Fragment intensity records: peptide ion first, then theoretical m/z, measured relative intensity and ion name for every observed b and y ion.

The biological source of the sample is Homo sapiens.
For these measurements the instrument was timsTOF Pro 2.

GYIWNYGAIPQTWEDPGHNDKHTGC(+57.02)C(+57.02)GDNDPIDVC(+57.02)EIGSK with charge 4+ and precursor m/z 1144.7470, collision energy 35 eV
334.176 77 b3
520.255 77 b4
634.298 86 b5
797.362 72 b6
854.383 60 b7
925.420 56 b8
1038.504 51 b9
1117.556 57 y10
1346.626 100 y12

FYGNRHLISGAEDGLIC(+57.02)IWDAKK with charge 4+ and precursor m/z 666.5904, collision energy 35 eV
311.139 55 b2
346.245 69 y3
444.727 85 b7(2+)
460.737 99 y7(2+)
461.272 53 y4
517.279 55 y8(2+)
544.785 67 b9(2+)
573.296 66 b10(2+)
608.815 100 b11(2+)
647.351 14 y5
659.845 97 y11(2+)
673.336 83 b12(2+)
730.849 67 b13(2+)
759.360 80 b14(2+)
759.885 54 y13(2+)
760.435 41 y6
775.363 6 b6
815.902 62 b15(2+)
831.911 41 y15(2+)
888.453 38 y16(2+)
920.466 42 y7
1001.532 48 b8
1033.550 14 y8
1088.564 41 b9
1203.655 15 y10
1318.682 20 y11
1517.713 36 b14
1662.816 22 y15

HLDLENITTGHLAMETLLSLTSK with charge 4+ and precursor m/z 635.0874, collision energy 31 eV
366.177 53 b3
448.277 44 y4
468.743 40 b8(2+)
479.261 67 b4
535.309 24 y5
616.307 60 b11(2+)
648.393 96 y6
672.849 51 b12(2+)
708.367 45 b13(2+)
722.347 68 b6
761.477 39 y7
773.888 35 b14(2+)
801.432 70 y15(2+)
835.431 32 b7
838.409 100 b15(2+)
851.956 42 y16(2+)
862.524 71 y8
888.933 50 b16(2+)
908.498 36 y17(2+)
936.479 43 b8
991.567 24 y9
1094.548 40 b10
1122.608 37 y10
1500.809 20 y14

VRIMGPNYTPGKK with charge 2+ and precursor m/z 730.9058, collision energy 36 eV
332.229 10 y3
429.282 46 y4
530.330 54 y5
768.419 37 b7
931.482 57 b8
961.510 100 y9
1032.530 49 b9
1186.604 24 b11
1314.699 35 b12

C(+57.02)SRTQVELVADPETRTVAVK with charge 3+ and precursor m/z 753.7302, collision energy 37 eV
317.142 100 b5(2+)
317.218 33 y3
366.677 7 b6(2+)
387.745 61 y7(2+)
404.171 34 b3
431.198 50 b7(2+)
487.740 71 b8(2+)
500.793 94 y9(2+)
505.219 20 b4
537.274 74 b9(2+)
558.306 75 y10(2+)
593.825 97 y11(2+)
630.306 23 b11(2+)
643.359 6 y12(2+)
673.436 47 y6
732.346 54 b6
861.388 51 b7
974.472 53 b8
1000.579 39 y9
1007.505 55 b18(2+)
1057.039 44 b19(2+)
1073.541 17 b9
1115.605 45 y10
1144.578 25 b10
1186.643 68 y11
1259.605 48 b11
1285.711 31 y12

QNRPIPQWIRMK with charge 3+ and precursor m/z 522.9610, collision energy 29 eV
248.635 14 b4(2+)
274.173 1 y4(2+)
278.153 7 y2
305.177 10 b5(2+)
353.703 15 b6(2+)
367.213 17 y5(2+)
399.210 33 b3
417.733 3 b7(2+)
431.242 17 y6(2+)
434.254 22 y3
479.768 41 y7(2+)
496.263 8 b4
510.772 13 b8(2+)
547.338 40 y4
567.314 7 b9(2+)
584.837 5 y9(2+)
609.347 100 b5
645.365 15 b10(2+)
662.887 27 y10(2+)
706.399 1 b6
710.885 6 b11(2+)
719.909 43 y11(2+)
733.418 49 y5
834.458 18 b7
861.476 49 y6
958.529 62 y7
1020.537 7 b8
1071.613 5 y8
1168.666 6 y9

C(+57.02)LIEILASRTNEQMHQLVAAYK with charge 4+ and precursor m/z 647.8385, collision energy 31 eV
274.122 82 b2
310.176 44 y2
387.206 100 b3
452.250 34 y4
465.264 73 y8(2+)
516.249 56 b4
551.319 29 y5
594.813 72 y10(2+)
629.333 30 b5
636.342 40 b11(2+)
664.403 58 y6
716.356 21 y12(2+)
742.417 38 b6
766.880 39 y13(2+)
792.461 53 y7
923.965 50 y16(2+)
929.520 40 y8
962.972 41 b16(2+)
980.507 38 y17(2+)
1037.049 35 y18(2+)
1060.561 17 y9
1101.570 54 y19(2+)
1140.085 42 b20(2+)
1317.662 30 y11
1659.819 44 b14

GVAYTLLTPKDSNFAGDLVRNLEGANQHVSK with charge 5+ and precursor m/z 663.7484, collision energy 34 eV
228.134 37 b3
333.213 44 y3
470.272 34 y4
485.241 53 y9(2+)
580.322 40 b11(2+)
605.329 43 b6
676.855 70 y12(2+)
712.374 31 y6
718.413 49 b7
726.389 36 y13(2+)
782.931 100 y14(2+)
840.432 19 y8
840.445 43 y15(2+)
868.956 50 y16(2+)
904.474 56 y17(2+)
978.008 5 y18(2+)
1060.063 35 b20(2+)
1078.546 47 y20(2+)
1117.084 41 b21(2+)
1196.602 29 y11

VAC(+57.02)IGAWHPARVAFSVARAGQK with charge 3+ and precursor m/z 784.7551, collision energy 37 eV
331.143 57 b3
444.228 18 b4
501.249 26 b5
567.325 38 y11(2+)
572.286 28 b6
610.311 45 b11(2+)
630.368 25 y6
645.375 35 y12(2+)
659.846 23 b12(2+)
680.894 33 y13(2+)
695.364 35 b13(2+)
729.420 72 y14(2+)
729.437 37 y7
758.365 20 b7
768.898 29 b14(2+)
797.950 36 y15(2+)
812.414 30 b15(2+)
816.469 11 y8
890.990 20 y16(2+)
895.424 28 b8
926.508 15 y17(2+)
955.019 43 y18(2+)
963.537 22 y9
1011.561 100 y19(2+)
1034.574 18 y10
1063.514 10 b10
1091.576 48 y20(2+)
1103.576 17 b21(2+)
1127.095 32 y21(2+)
1133.643 3 y11

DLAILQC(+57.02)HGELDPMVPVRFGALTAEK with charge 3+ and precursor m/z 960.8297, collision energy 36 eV
413.239 78 b4
526.324 88 b5
632.361 63 y6
758.421 28 y14(2+)
814.413 65 b7
936.998 100 y17(2+)
965.509 25 y18(2+)
1034.038 76 y19(2+)
1178.083 67 y21(2+)
1234.625 57 y22(2+)
1367.688 44 b25(2+)

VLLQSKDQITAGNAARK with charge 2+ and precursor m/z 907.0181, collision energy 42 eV
445.288 41 y4
616.353 38 y6
784.456 55 b7
788.437 63 y8
1025.599 100 b9
1144.607 56 y11

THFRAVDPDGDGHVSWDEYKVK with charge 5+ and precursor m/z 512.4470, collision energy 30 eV
239.114 62 b2
246.181 31 y2
269.173 70 y4(2+)
356.698 84 b6(2+)
374.276 59 y3
386.182 43 b3
414.212 68 b7(2+)
462.738 91 b8(2+)
484.248 82 y7(2+)
527.764 66 y8(2+)
537.340 100 y4
606.276 77 b11(2+)
613.320 70 b5
634.786 60 b12(2+)
666.382 30 y5
674.338 59 y11(2+)
703.316 6 b13(2+)
712.389 71 b6
781.409 48 y6
827.416 45 b7
967.488 37 y7
1011.440 44 b18(2+)
1039.496 51 b9
1054.520 63 y8
1153.589 41 y9